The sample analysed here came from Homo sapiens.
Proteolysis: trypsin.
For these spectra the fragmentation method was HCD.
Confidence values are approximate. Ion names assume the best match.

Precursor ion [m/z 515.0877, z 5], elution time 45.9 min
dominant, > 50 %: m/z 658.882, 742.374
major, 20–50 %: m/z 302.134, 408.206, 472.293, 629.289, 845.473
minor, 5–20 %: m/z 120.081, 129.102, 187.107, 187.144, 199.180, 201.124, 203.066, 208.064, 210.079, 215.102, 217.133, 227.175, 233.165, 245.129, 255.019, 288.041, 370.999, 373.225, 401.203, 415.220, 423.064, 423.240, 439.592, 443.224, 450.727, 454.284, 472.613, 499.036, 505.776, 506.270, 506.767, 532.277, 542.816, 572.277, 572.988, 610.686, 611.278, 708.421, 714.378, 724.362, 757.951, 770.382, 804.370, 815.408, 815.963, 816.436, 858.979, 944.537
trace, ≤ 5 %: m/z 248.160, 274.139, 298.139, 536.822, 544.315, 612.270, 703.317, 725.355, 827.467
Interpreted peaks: 120.08 -> imm(F), 129.10 -> y1-H2O+, 187.11 -> DV-CO internal, 199.18 -> LL-CO internal, 201.12 -> LS internal, 203.07 -> SD internal, 215.10 -> DV internal, 217.13 -> PF-CO internal, 227.18 -> LL internal, 245.13 -> PF internal, 248.16 -> y2+, 302.13 -> SDV internal, 373.23 -> PFK internal, 401.20 -> SDVV internal, 415.22 -> LSDV internal, 423.24 -> y8++, 439.59 -> y12+++, 443.22 -> b4+, 472.29 -> VPFK internal, 472.61 -> y13+++, 536.82 -> y10++, 572.99 -> y16+++, 610.69 -> y17+++, 611.28 -> b6-H2O+, 629.29 -> b6+, 658.88 -> y12++, 708.42 -> y13++, 714.38 -> a7+, 724.36 -> b7-H2O+, 742.37 -> b7+, 757.95 -> y14++, 827.47 -> y8-H2O+, 845.47 -> y8+, 858.98 -> y16++, 944.54 -> y9+
Candidates:
  KAQDEGLLSDVVPFKVPGKDTVTK, 0.99
Mods: none
Monoisotopic mass: 2570.3956 Da
Bonds covered: 11 of 23
Precursor neutral mass: 2570.402 Da